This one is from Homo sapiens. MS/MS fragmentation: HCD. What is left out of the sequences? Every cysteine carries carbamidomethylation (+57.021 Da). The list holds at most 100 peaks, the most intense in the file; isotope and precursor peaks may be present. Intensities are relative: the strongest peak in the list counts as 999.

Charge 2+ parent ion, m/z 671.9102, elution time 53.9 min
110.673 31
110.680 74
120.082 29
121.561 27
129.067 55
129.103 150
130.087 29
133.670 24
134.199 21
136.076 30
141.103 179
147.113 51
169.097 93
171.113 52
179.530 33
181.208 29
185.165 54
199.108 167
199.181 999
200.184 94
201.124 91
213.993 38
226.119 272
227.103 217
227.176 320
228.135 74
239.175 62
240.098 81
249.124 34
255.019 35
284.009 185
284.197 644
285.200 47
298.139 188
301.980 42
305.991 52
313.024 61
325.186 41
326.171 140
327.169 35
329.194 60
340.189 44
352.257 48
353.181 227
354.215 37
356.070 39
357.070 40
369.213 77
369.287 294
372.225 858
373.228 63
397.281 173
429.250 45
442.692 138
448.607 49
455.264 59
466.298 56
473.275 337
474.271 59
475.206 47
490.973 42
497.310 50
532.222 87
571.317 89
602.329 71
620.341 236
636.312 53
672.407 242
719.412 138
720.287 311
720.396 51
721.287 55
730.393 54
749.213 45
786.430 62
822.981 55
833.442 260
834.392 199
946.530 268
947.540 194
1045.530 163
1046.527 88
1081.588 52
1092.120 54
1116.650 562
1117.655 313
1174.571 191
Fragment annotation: 147.113 y1; 372.225 y3; 473.275 y4; 620.341 y5; 719.412 y6; 946.530 y8; 1116.650 y10; 227.176 b2; 284.197 b3; 397.281 b4; 129.103 y1-H2O; 130.087 y1-NH3; 354.215 y3-H2O; 455.264 y4-H2O; 602.329 y5-H2O; 199.181 a2; 369.287 a4; 171.113 int. IG; 199.108 int. TP; 226.119 int. PQ; 228.135 int. LN; 249.124 int. FT; 327.169 int. TPQ; 474.271 int. LNVF; 120.082 immonium F; 200.184 a2 isotope; 285.200 b3 isotope; 373.228 y3 isotope; 947.540 y8 isotope; 1117.655 y10 isotope
Likeliest peptide: IIGLLNVFTPQK
Conf.: firm
Mods: none | Formula: C64H107N15O16 | Precursor error: +2.8 ppm | Intensity explained: 57% | Order taken from the database: L5-N6, P10-Q11